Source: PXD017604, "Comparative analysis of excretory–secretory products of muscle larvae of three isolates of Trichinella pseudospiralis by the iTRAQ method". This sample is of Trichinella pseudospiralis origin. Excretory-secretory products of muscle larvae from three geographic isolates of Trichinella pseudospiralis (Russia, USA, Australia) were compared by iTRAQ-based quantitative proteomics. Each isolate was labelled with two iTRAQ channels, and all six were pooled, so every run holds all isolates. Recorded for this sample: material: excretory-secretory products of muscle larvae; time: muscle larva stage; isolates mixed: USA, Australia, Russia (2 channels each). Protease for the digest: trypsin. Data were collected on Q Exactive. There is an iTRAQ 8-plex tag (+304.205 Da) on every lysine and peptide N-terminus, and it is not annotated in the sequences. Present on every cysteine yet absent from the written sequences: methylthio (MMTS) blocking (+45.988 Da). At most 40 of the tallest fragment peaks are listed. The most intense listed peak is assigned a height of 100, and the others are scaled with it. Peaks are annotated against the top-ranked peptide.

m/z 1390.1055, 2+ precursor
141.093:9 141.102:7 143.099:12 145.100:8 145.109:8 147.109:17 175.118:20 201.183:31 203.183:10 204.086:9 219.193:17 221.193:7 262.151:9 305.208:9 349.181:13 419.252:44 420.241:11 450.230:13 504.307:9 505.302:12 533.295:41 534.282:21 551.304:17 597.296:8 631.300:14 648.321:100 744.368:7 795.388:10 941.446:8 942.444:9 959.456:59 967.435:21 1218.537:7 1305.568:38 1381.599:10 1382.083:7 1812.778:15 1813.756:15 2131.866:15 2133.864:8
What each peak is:
y1 +R 175.118
y2 +S 262.151
y3 +S 349.181
y4 +T 450.230
y5 +F 597.296
y6 +F 744.368
y8 +QS 959.456
y11 +GSD 1218.537
y12 +S 1305.568
y17 1812.778
y20 +FGD 2131.866
b1 +N 419.252
b2 +N 533.295
b3 +N(+0.98) 648.321
b4 +F 795.388
b6 +GD 967.435
y8-H2O 941.446
y8-NH3 942.444
b3-NH3 631.300
a2 505.302
precursor-NH3²⁺ 1381.599
Match: NNN(+0.98)FGDSFGTDSGSDQSFFTSSR (toss-up, 60%) or N(+0.98)NNFGDSFGTDSGSDQSFFTSSR (long shot, 20%) or NN(+0.98)NFGDSFGTDSGSDQSFFTSSR (long shot, 15%)
These differ only in where the modification sits.
Protein match: GLIPR1-like protein 1 (GLIPR1L1, A0A0V1ECP8); Precursor neutral mass: 2778.196 Da